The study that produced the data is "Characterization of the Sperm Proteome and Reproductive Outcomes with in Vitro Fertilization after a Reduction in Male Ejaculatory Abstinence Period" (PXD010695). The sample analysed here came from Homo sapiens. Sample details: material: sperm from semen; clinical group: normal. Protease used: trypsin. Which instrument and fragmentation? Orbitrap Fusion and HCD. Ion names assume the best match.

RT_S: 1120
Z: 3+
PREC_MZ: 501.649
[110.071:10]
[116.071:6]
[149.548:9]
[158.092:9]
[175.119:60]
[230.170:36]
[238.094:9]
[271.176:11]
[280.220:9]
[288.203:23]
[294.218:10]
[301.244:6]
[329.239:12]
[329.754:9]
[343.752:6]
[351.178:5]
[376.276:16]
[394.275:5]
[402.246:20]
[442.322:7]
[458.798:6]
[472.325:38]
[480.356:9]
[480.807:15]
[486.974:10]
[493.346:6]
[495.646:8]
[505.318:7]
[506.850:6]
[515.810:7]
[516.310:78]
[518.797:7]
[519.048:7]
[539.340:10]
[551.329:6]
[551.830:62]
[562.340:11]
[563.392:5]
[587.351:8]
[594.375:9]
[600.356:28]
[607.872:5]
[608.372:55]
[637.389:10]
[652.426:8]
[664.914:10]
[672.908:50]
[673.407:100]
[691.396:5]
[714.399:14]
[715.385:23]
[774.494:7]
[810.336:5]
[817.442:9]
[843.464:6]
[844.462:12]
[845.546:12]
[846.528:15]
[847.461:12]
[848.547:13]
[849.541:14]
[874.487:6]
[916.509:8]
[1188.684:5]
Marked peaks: y1 +R (175.119), y2 +I (288.203), y4 +AL (472.325), y5 +D (587.351), y7 +TE (817.442), y8 +V (916.509), b1^2+ +[TMT6plex]-K[TMT6plex] (294.218), b2^2+ +V (343.752), b3^2+ +T (394.275), b4^2+ +E (458.798), b5^2+ +D (516.310), b6^2+ +A (551.830), b7^2+ +L (608.372), b8^2+ +I (664.914), y1-NH3 (158.092), y2-NH3 (271.176), precursor-H2O^3+ (495.646), whole tag (230.170)
Candidate sequences:
* [TMT6plex]-K[TMT6plex]VTEDALIR: confident, 99%
Modifications: a TMT 6/10/11-plex tag on the N-terminus and a TMT 6/10/11-plex tag on K1 | Chemical formula: C61[13C]8H121N15[15N]2O19 | Monoisotopic mass: 1501.9234 Da | Cleavages seen: 8 of 8 | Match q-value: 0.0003 | Protein match: 2',5'-phosphodiesterase 12 (PDE12, Q6L8Q7) | Location: 288-296 | Taxon: Homo sapiens